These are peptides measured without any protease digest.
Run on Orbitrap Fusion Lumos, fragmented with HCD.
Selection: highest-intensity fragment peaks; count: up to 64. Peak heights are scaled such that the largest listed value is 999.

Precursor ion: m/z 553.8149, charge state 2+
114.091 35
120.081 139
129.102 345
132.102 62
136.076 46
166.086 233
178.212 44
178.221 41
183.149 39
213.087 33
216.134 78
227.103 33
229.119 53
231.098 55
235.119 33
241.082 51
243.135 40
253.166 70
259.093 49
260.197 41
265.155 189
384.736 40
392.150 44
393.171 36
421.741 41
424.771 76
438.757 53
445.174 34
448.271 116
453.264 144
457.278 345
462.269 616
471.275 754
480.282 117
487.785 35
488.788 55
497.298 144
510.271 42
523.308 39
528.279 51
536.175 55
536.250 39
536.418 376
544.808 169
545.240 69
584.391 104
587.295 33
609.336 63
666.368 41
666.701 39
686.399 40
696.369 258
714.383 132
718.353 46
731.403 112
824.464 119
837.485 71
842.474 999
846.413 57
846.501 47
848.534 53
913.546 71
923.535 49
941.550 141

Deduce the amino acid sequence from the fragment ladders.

The precursor at m/z 553.8149 with charge 2+ has a neutral mass of 1105.615 Da.

y-ion ladder, read starting at the C-terminus, from H2O plus a proton (19.018):
y1 166.086: +147.068 = F
y2 265.155: +99.069 = V
y4 480.282: +215.127 = possibly K + S
y? 848.534: +368.252 = residues left unassigned
Last y ion to whole peptide (MH+): 258.09 = a gap consistent with E + E

b series | from N-terminus | start H+ (1.007):
b2 259.093: +258.086 = a gap consistent with E + E
b4 528.279: +269.186 = possibly L/I + R
b6 714.383: +186.104 = possibly S + V
b7 842.474: +128.091 = K
b8 941.550: +99.076 = V
Subtract the last b ion from the whole peptide (MH+, less water): 147.06 = F

The complement of y 480.282 lies 99.07 from b 528.279: V
The complement of y 480.282 lies 87.04 from b 714.383: S

Sequence with mass gaps: [258.086][269.186]VSKVF.

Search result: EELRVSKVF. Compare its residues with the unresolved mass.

EE weighs 258.085, for the gap of 258.086.
LR weighs 269.185, for the gap of 269.186.
The whole peptide comes to 1105.613 Da, against 1105.615 measured.

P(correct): 0.99
Marked peaks: 120.081 imm F, 166.086 y1+, 216.134 int(SK), 231.098 a2+, 241.082 b2-H2O+, 243.135 int(EL), 259.093 b2+, 265.155 y2+, 421.741 b7++, 424.771 y7++, 462.269 y4-H2O+, 471.275 b8++, 480.282 y4+, 510.271 b4-H2O+, 528.279 b4+, 544.808 p-H2O++, 609.336 b5-H2O+, 696.369 b6-H2O+, 714.383 b6+, 824.464 b7-H2O+, 842.474 b7+, 848.534 y7+, 913.546 a8+, 923.535 b8-H2O+, 941.550 b8+